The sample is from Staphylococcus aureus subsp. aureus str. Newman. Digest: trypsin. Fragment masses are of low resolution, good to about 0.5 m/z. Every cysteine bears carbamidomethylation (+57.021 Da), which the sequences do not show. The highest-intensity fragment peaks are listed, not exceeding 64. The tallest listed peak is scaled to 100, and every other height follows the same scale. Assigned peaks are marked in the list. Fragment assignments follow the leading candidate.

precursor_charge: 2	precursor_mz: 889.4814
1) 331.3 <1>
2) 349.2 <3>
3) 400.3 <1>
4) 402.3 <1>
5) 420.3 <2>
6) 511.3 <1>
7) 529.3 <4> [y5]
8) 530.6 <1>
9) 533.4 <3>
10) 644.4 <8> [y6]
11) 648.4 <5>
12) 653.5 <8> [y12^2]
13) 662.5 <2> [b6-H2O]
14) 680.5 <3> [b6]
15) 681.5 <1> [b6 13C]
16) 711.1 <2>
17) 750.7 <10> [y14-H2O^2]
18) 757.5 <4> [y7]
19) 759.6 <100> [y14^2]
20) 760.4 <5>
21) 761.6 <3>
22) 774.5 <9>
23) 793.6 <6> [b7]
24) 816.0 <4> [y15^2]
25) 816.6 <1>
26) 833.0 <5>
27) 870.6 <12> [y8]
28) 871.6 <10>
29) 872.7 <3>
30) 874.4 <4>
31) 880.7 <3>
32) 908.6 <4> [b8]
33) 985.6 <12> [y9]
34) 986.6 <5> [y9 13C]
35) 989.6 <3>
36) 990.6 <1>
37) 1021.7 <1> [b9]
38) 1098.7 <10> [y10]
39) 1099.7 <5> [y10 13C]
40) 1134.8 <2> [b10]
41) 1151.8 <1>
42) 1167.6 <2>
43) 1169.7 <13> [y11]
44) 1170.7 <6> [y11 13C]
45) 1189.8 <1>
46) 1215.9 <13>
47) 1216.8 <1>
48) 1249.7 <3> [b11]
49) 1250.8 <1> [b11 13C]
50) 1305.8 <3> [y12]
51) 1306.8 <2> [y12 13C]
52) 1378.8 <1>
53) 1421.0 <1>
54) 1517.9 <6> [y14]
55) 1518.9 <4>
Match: FLPDK[Label:13C(6)15N(2)]AIDLIDEASSK[Label:13C(6)15N(2)] - secure, 99%
Modifications: a heavy SILAC label on K5 and a heavy SILAC label on K16 | Formula: C67[13C]12H128N14[15N]4O27 | Calculated monoisotopic mass: 1776.9480 Da | Precursor mass error: +0.1 ppm | Explained intensity: 72% | Backbone bonds with an ion: 10 of 15 | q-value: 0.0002 | Species: Staphylococcus aureus | Order not fixed by the main ion series: P3-D4, E12-K16